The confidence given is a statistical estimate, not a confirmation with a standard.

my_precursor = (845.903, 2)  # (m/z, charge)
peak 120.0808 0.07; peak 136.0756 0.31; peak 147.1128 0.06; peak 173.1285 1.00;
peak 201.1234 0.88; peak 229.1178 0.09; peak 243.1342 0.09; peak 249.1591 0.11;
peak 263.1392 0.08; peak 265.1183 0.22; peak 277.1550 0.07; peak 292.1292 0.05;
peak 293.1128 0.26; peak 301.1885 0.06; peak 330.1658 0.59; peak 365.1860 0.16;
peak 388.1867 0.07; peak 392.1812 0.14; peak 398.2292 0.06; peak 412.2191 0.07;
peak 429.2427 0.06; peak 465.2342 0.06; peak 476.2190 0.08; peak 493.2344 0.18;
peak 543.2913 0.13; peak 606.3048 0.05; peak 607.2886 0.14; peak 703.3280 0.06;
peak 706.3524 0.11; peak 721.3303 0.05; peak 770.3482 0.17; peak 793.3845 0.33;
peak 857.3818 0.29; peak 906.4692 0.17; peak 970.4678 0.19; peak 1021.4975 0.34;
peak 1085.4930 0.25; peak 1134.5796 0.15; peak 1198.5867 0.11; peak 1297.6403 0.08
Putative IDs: {"SLEYLDLSYNQM[+15.9949]AK": "firm"}
Mods: oxidation on M12
Monoisotopic mass: 1689.7920 Da
Cleavages seen: 10 of 13
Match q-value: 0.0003
Source protein: Lumican (LUM, A0A8C0SV20)
Location: 185-198
Taxon: Canis lupus
Neutral mass: 1689.791 Da
Order not shown by the fragments: S1-L2, N10-Q11, M12-A13
Ions assigned: 147.1128 y1 | 365.1860 y3 | 607.2886 y5 | 770.3482 y6 | 857.3818 y7 | 970.4678 y8 | 1085.4930 y9 | 1198.5867 y10 | 201.1234 b2 | 330.1658 b3 | 493.2344 b4 | 606.3048 b5 | 721.3303 b6 | 301.1885 y3-CH4SO | 429.2427 y4-CH4SO | 476.2190 y4-NH3 | 543.2913 y5-CH4SO | 706.3524 y6-CH4SO | 906.4692 y8-CH4SO | 1021.4975 y9-CH4SO | 1134.5796 y10-CH4SO | 1297.6403 y11-CH4SO | 793.3845 y13-H2O^2+ | 703.3280 b6-H2O | 173.1285 a2 | 465.2342 a4 | 229.1178 internal LD | 243.1342 internal LE | 249.1591 internal YL-CO | 265.1183 internal EY-CO | 277.1550 internal YL | 293.1128 internal EY | 392.1812 internal YLD | 136.0756 Imm-Y

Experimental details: The analysed material came from Canis lupus familiaris. Conditions of this sample: strain: adipose-derived mesenchymal stem cells; material: secretome (conditioned culture medium); health: healthy donor; medium: serum-free DMEM low glucose, 48 h; extract: TCA/deoxycholate protein precipitation, trypsin digest. The peptides come from proteins digested with trypsin. Acquisition was done on Q Exactive Plus.